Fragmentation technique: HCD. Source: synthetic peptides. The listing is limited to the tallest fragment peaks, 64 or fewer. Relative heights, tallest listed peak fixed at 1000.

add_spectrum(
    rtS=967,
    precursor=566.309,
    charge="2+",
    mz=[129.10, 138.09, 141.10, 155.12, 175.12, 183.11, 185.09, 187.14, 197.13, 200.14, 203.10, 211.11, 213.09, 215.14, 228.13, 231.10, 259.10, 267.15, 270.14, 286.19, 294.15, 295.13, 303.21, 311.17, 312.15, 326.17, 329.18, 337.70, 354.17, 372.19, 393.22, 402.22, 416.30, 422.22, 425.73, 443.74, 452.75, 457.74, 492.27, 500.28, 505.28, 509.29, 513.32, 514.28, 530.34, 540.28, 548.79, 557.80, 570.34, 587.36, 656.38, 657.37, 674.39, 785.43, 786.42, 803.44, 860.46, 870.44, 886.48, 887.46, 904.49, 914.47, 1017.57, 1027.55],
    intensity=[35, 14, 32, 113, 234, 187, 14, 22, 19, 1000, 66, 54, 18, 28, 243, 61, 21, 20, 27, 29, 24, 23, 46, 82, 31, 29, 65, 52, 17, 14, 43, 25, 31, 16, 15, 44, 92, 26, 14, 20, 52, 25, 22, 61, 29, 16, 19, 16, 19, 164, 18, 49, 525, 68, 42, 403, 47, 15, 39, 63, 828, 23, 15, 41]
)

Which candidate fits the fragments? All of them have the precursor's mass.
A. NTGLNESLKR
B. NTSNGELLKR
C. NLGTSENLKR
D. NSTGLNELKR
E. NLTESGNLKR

E, NLTESGNLKR.

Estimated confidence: 99%
Fragment matches:
mz,ion
175.12,y(1)
303.21,y(2)
416.30,y(3)
530.34,y(4)
587.36,y(5)
674.39,y(6)
337.70,y(6)^2+
803.44,y(7)
402.22,y(7)^2+
904.49,y(8)
452.75,y(8)^2+
1017.57,y(9)
509.29,y(9)^2+
228.13,b(2)
329.18,b(3)
286.19,y(2)-NH3
513.32,y(4)-NH3
570.34,y(5)-NH3
656.38,y(6)-H2O
657.37,y(6)-NH3
785.43,y(7)-H2O
393.22,y(7)-H2O^2+
886.48,y(8)-H2O
887.46,y(8)-NH3
443.74,y(8)-H2O^2+
500.28,y(9)-H2O^2+
211.11,b(2)-NH3
311.17,b(3)-H2O
312.15,b(3)-NH3
200.14,a(2)
557.80,precursor-NH3^2+
187.14,int LT-CO
197.13,int LT-H2O
203.10,int TE-CO
213.09,int TE-H2O
215.14,int LT
231.10,int TE
259.10,int SGN
372.19,int SGNL